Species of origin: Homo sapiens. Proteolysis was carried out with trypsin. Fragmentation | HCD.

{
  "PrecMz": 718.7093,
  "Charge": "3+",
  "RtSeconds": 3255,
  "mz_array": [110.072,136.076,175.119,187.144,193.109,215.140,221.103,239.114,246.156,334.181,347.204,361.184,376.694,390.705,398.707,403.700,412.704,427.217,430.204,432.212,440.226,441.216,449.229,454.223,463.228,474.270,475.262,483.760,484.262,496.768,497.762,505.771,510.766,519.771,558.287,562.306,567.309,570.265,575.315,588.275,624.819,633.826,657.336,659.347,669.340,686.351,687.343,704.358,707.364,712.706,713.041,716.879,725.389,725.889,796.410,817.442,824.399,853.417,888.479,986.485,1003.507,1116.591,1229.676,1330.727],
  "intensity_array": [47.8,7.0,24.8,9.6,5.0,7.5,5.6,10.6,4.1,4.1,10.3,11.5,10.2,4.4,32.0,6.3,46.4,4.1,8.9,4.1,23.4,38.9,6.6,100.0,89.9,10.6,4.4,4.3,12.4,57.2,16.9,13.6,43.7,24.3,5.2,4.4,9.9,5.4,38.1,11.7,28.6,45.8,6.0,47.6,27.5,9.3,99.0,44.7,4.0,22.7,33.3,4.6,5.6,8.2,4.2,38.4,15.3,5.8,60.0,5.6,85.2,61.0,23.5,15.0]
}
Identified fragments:
  110.072 imm. H
  175.119 y1
  187.144 int. TL-CO
  215.140 int. TL
  221.103 int. HT-H2O
  239.114 int. HT
  361.184 y3
  403.700 b8-H2O 2+
  412.704 b8 2+
  430.204 b4
  454.223 b9-H2O 2+
  463.228 b9 2+
  474.270 y4
  510.766 b10-H2O 2+
  519.771 b10 2+
  558.287 y5-NH3
  567.309 b11-H2O 2+
  570.265 b6-H2O
  575.315 y5
  588.275 b6
  624.819 b12-H2O 2+
  633.826 b12 2+
  659.347 a7
  669.340 b13 2+
  686.351 y6-H2O
  687.343 b7
  704.358 y6
  712.706 p-H2O 3+
  713.041 p-NH3 3+
  716.879 b14-H2O 2+
  725.389 y13-H2O 2+
  725.889 b14 2+
  796.410 a8
  817.442 y7
  824.399 b8
  888.479 y8
  986.485 y9-NH3
  1003.507 y9
  1116.591 y10
  1229.676 y11
  1330.727 y12
Rank 1: TGRDASVHTLLDALETLGER
Probability: 99%
Modifications: none; Mass error: -0.7 ppm; Matched intensity: 81%; Bond coverage: 14 of 19; From protein: Tumor necrosis factor receptor superfamily member 10B (TNFRSF10B, O14763); Residues: 393-412; Organism: Homo sapiens; Residues whose order the peaks leave open: T1-D4, A5-S6, G18-E19